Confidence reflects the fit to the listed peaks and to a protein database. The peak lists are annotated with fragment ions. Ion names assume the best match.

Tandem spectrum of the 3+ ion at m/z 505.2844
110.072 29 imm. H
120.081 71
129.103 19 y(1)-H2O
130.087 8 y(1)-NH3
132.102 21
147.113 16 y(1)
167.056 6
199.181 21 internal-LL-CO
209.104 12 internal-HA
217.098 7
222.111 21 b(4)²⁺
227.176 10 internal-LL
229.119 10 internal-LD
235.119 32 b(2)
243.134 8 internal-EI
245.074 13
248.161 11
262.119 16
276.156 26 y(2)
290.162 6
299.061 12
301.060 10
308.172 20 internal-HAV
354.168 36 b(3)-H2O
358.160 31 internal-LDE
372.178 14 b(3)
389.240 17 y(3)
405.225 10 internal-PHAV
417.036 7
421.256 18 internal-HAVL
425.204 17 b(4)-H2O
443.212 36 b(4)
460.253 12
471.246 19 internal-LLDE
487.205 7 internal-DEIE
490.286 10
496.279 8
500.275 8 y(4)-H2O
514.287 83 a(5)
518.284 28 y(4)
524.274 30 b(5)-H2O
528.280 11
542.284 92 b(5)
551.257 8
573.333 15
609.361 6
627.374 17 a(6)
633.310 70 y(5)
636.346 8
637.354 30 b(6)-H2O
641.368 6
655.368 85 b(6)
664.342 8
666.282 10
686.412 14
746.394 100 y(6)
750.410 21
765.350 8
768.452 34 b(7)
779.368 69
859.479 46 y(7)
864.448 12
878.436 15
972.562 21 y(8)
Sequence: HPHAVLLLDEIEK 0.99
Formula: C69H112N18O20
Calculated mass: 1512.8300 Da
Error: +0.9 ppm
Matched intensity: 72%
Observed mass: 1512.831 Da
Stretches of unproven order: H1-P2

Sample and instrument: Sample organism: Enterobacter cloacae. Sample conditions: strain: ATCC 23355; material: cell lysate; extract: streptavidin enrichment of click-labelled proteins. Enzyme: trypsin. The mass spectrometer was Q Exactive Plus. These are deconvoluted peaks, so an ion of higher charge, the precursor included, can appear at its 1+ m/z.